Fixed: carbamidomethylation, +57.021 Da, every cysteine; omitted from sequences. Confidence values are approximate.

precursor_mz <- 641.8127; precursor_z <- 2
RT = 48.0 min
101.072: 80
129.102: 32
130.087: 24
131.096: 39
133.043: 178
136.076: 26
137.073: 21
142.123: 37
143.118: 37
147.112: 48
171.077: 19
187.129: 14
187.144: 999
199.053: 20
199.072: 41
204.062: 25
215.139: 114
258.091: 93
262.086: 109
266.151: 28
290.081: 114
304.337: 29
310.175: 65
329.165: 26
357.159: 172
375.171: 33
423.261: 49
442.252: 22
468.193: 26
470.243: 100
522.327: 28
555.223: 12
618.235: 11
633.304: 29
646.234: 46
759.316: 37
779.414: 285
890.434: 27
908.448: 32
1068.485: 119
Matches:
#1 TICEPCVIYK, probability 99%
Modified residues: only the fixed ones; Formula: C56H91N13O17S2; Calculated mass: 1281.6097 Da; Precursor mass error: +0.9 ppm; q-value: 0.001; Order not shown by the fragments: T1-I2, P5-C6
What each peak is:
  187.144 a(2)
  779.414 y(6)
  133.043 imm C(cam)
  357.159 b(3)-H2O
  1068.485 y(8)
  290.081 int CE
  215.139 b(2)
  262.086 int CE-CO
  470.243 int PCVI
  258.091 int PC
  310.175 y(2)
  423.261 y(3)
  147.112 y(1)
  375.171 b(3)
  129.102 y(1)-H2O
  908.448 y(7)
  633.304 parent-NH3++
  522.327 y(4)
  890.434 y(7)-H2O
  136.076 imm Y
  130.087 y(1)-NH3

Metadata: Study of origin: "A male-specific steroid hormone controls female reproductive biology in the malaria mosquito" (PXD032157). The specimen is from Anopheles gambiae str. PEST. The sample: material: female atrium (lower reproductive tract); treatment: mated to unlabelled male; time: 24 hours post-mating; extract: pellet (insoluble fraction). Protease for the digest: trypsin. Which instrument and fragmentation? Q Exactive HF and HCD.